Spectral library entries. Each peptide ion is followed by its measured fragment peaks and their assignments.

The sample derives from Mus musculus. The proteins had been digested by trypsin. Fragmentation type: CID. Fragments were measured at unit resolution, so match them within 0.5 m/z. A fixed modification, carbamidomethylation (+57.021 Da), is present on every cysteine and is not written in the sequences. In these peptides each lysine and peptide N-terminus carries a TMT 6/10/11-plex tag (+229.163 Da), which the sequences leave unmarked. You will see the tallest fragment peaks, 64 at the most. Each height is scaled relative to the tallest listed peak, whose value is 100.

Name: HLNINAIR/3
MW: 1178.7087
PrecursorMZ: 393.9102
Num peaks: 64
158.1 2
175.1 7 y1
176.0 2
228.2 3
230.2 2
240.6 2
275.1 1
283.7 4
288.2 4 y2
294.0 5
297.8 59 b3 2+
329.1 6
330.2 3
331.6 5
340.4 17
350.8 3 y6 2+
353.6 2
354.3 19 b4 2+
359.2 12 y3
360.1 2 y3 isotope
362.8 1
367.3 22 b1
372.9 4
376.0 6
378.8 2
380.5 2
382.6 12
384.6 6
388.2 100 parent-H2O 3+
402.9 9
407.3 4 y7 2+
411.3 11 b5 2+
438.1 2
446.6 9 b6 2+
456.1 2
457.2 4
458.2 4
459.7 5
473.2 36 y4
474.1 7 y4 isotope
475.9 2
480.2 7 b2
483.1 2
484.2 2
489.2 2
497.2 2
498.2 4
499.2 2
503.2 10 b7 2+
511.6 14
512.4 8
513.1 8
586.2 15 y5
587.2 4 y5 isotope
594.2 10 b3
595.2 2 b3 isotope
611.2 3
612.3 9
628.2 2
629.2 3
630.3 2
631.2 2
632.2 1
700.1 5
Match probability: 99%

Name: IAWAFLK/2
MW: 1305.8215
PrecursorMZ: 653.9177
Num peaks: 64
230.3 30
315.3 21 a1
343.3 37 b1
344.0 5
376.2 41 y1
377.2 6 y1 isotope
386.1 8 a2
414.3 48 b2
419.4 6
482.3 5
489.4 30 y2
490.8 6
510.0 6
534.4 8
561.5 5
572.2 10 a3
575.3 5
578.0 6
588.1 5
592.0 6
594.2 11
596.7 6
600.3 50 b3
603.9 8
604.7 5
617.2 5
618.6 21
626.7 5
627.4 9
628.8 19
631.6 12
632.8 21
636.4 66 y3
638.7 7
640.4 7
641.0 8
642.0 7
643.1 16
644.8 34 parent-H2O 2+
645.8 6
647.8 37
661.8 7
666.3 8
671.3 31 b4
697.2 7
707.2 70 y4
722.9 6
763.7 8
772.9 5
792.4 8
818.3 28 b5
847.6 5
856.3 6
893.3 56 y5
894.4 14 y5 isotope
931.4 37 b6
949.3 6
964.6 100 y6
1077.4 19
1148.4 14
1149.5 23
1150.5 12
1151.5 27
1152.7 14
Match probability: 99%

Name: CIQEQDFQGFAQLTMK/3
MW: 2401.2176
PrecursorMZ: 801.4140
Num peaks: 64
313.1 4
376.2 33 y1
377.2 6 y1 isotope
447.2 8
489.0 3
507.2 24 y2
508.1 7 y2 isotope
534.2 4 y7 2+
544.2 3
575.6 3
590.2 5 y3-H2O
608.2 38 y3
609.2 15 y3 isotope
631.4 3
668.4 20 b9 2+
674.3 3
682.0 4
692.2 7
703.4 7 y4-H2O
718.2 7
721.3 12 y4
722.3 4 y4 isotope
728.2 5
730.1 16
730.7 13
741.9 26 b10 2+
770.9 3
774.2 3
775.4 10
777.6 29 b11 2+
779.8 3
780.8 4
785.7 3
789.7 18
793.1 3
795.4 6
829.2 3
831.4 4 y5-H2O
841.2 5 b12 2+
841.9 5
849.3 8 y5
850.5 4
856.3 12
874.9 8
875.6 6
885.1 4
898.1 100 b13 2+
920.4 5 y6
921.3 4
926.1 3
935.4 11
939.7 35 b14-H2O 2+
948.7 61 b14 2+
953.0 3
970.0 15
1003.3 3 b6
1005.3 87 b15-H2O 2+
1014.0 5 b15 2+
1023.1 3
1151.1 3
1160.3 3
1278.2 3
1279.3 4
1483.3 3
Match probability: 99%

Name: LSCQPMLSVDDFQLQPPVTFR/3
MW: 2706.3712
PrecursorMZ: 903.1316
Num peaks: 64
423.1 10 y3
692.1 4
698.0 3
699.9 4
716.2 100 y6
717.2 39 y6 isotope
718.2 17
719.2 5
747.2 5
804.9 3
812.4 5
832.2 6
833.2 3
844.3 12 y7
845.4 7 y7 isotope
846.3 6
849.7 7
850.8 45
868.2 13
875.7 11 b13 2+
876.5 4
877.2 6
881.8 3 y15 2+
882.8 5
885.5 10
886.4 6
888.2 4
891.5 5
892.3 6
893.3 3
894.3 4
923.7 4
932.6 93 b14 2+
934.2 7
946.3 3 b6
948.4 8
957.5 5 y8
988.0 4
996.4 19 b15 2+
997.2 17
998.1 3
999.0 3
1005.1 13
1036.2 6
1045.4 4
1048.3 6
1049.2 4
1059.3 20 y18 2+ or b7
1060.2 12
1061.2 5
1064.8 5
1078.8 5
1143.5 9 b18 2+
1146.7 8
1164.7 3
1245.5 7 b9
1246.4 3 b9 isotope
1258.5 3
1274.3 4
1275.2 4
1622.6 5 b12
1623.7 5 b12 isotope
1991.5 6
1992.6 10
Match probability: 99%